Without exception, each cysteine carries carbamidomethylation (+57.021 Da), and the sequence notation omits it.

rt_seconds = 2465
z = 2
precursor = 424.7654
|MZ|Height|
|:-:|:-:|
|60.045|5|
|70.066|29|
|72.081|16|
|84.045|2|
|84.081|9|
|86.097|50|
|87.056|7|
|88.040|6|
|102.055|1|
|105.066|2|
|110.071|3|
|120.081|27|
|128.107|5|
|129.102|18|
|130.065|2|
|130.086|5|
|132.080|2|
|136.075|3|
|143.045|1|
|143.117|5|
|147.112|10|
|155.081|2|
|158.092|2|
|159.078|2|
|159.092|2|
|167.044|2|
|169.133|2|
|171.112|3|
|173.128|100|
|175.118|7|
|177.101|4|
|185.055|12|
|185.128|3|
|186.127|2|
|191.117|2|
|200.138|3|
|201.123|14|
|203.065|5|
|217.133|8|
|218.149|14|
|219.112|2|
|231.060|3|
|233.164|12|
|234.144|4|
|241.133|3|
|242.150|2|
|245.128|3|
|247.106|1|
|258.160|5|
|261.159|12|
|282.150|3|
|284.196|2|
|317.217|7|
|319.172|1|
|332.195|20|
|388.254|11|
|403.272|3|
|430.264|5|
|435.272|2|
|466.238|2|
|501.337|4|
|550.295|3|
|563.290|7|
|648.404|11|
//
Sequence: SIFIAVAK
Reliability: firm
Could also be: none
Theoretical neutral mass: 847.5167 Da
Precursor mass error: -0.6 ppm
Matched intensity: 69%
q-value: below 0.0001
Protein match: V-type proton ATPase subunit C (PHATRDRAFT_55482, B7FTS7)
Protein positions: 207-214
Precursor neutral mass: 847.516 Da
Fragment ions: {"147.112": "y1 +K", "218.149": "y2 +A", "317.217": "y3 +V", "388.254": "y4 +A", "501.337": "y5 +I", "648.404": "y6 +F", "201.123": "b2 +SI", "129.102": "y1-H2O", "130.086": "y1-NH3", "200.138": "y2-H2O", "60.045": "a1", "173.128": "a2", "143.117": "internal AV-CO", "171.112": "internal AV", "185.128": "internal IA", "233.164": "internal IF-CO", "242.150": "internal AVA", "261.159": "internal IF", "284.196": "internal IAV", "332.195": "internal FIA", "72.081": "imm V", "84.081": "imm K-NH3", "86.097": "imm L/I", "120.081": "imm F"}

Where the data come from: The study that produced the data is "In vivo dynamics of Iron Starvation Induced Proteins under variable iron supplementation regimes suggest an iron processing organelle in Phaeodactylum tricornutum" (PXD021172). The sample comes from Phaeodactylum tricornutum. Sample conditions: material: cells. Proteolysis was carried out with trypsin. The instrument was Q Exactive Plus.